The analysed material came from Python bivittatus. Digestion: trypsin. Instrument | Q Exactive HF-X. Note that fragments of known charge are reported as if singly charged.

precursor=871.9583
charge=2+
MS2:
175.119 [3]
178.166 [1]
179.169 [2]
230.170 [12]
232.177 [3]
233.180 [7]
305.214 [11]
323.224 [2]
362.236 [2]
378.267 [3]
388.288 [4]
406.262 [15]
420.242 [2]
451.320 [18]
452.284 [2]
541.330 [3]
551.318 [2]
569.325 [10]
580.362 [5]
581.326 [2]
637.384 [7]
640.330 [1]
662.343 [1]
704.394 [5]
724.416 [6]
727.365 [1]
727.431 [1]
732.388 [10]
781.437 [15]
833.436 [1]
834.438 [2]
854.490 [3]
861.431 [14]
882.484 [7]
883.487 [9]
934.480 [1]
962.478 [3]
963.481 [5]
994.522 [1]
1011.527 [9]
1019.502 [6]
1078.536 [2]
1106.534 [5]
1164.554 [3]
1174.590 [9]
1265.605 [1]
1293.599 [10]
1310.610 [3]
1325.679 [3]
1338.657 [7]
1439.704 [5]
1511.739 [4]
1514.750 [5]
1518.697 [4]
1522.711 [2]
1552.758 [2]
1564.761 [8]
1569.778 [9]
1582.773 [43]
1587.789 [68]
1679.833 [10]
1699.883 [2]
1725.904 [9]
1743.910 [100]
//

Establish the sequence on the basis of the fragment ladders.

The precursor m/z of 871.9583 at charge 2+ translates to a neutral mass of 1741.902 Da.

Take water plus a proton (19.018) as the start and read the y series from the C-terminus:
y1 451.320: +432.302 = K(+304.21)
y2 580.362: +129.042 = E
y3 637.384: +57.022 = G
y4 724.416: +87.032 = S
y5 781.437: +57.021 = G
y6 882.484: +101.047 = T
y7 1011.527: +129.043 = E
y8 1174.590: +163.063 = Y
Going from the last y ion to the whole peptide (MH+): 568.32 = perhaps T + Y, after taking off the terminal +304.21 (order unknown)

b ions in order from the N-terminus, measured from a proton (1.007):
b1 406.262: +405.255 = T with the terminal +304.21
b2 569.325: +163.063 = Y
b3 732.388: +163.063 = Y
b4 861.431: +129.043 = E
b5 962.478: +101.047 = T
b6 1019.502: +57.024 = G
b7 1106.534: +87.032 = S
Beyond the last b ion, up to the whole peptide (MH+, less water): 618.36 = perhaps K(+304.21) + W (order unknown)

Peptide matched to the spectrum: [+304.2071]-TYYETGSGEK[+304.2071], computed mass 1741.902 Da.

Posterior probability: 99%
Ions assigned: 305.214 (whole tag) | 378.267 (a1) | 406.262 (b1) | 451.320 (y1) | 541.330 (a2) | 551.318 (b2-H2O) | 569.325 (b2) | 580.362 (y2) | 637.384 (y3) | 704.394 (a3) | 724.416 (y4) | 732.388 (b3) | 781.437 (y5) | 833.436 (a4) | 861.431 (b4) | 882.484 (y6) | 934.480 (a5) | 962.478 (b5) | 1011.527 (y7) | 1019.502 (b6) | 1078.536 (a7) | 1106.534 (b7) | 1174.590 (y8)